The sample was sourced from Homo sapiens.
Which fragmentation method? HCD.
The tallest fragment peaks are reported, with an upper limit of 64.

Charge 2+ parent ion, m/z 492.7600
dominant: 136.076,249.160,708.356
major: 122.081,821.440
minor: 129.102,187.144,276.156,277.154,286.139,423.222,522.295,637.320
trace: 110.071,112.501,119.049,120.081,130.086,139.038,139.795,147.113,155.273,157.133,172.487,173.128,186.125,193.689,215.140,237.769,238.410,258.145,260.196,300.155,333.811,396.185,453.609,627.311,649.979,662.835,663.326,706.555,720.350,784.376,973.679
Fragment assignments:
- 708.356: y6
- 136.076: imm. Y
- 249.160: a2
- 821.440: y7
- 522.295: y4
- 423.222: y3
- 277.154: b2
- 637.320: y5
- 286.139: int(ADV)
- 129.102: y1-H2O
- 276.156: y2
- 120.081: imm. F
- 258.145: y2-H2O
- 147.113: y1
- 300.155: int(LAD)
- 130.086: y1-NH3
Putative peptide: YLADVFEK
Estimated probability: 90%
Modifications: none; Explained intensity: 78%; Order taken from the database: none